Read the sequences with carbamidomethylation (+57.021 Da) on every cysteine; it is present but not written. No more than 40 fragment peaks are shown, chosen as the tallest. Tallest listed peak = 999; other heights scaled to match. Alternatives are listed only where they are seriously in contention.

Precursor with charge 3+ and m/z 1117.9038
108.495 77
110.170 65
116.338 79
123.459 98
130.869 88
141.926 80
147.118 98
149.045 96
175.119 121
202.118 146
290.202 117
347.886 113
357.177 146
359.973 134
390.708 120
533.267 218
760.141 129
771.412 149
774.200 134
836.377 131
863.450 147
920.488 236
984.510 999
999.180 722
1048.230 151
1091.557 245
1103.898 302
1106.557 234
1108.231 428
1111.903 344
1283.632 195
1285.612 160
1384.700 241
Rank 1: LQDMLANLRDVDELPSLQPSVGSPSRPSSSR [60%]
Precursor neutral mass: 3350.690 Da
Fragment annotation: 175.119 = y1 +R; 533.267 = y5; 771.412 = y15++; 863.450 = y17++ +PS; 984.510 = y19++ +EL; 1091.557 = y21++ +VD; 999.180 = y28+++; 357.177 = b3 +LQD; 1384.700 = b12; 1283.632 = y13-NH3; 1111.903 = precursor-H2O+++

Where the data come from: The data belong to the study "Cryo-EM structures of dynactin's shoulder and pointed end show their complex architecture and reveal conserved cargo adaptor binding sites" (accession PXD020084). Organism: Homo sapiens. Conditions of this sample: run type: fraction series; material: purified dynactin complex from brain; treatment: BS3 crosslinking; dose: 1.5 mM BS3; time: 2 hours crosslinking at 4 °C; extract: peptide size exclusion crosslink enrichment; fraction: SEC fraction 9. Proteins were proteolysed with trypsin. What were the spectra measured on? Orbitrap Fusion Lumos.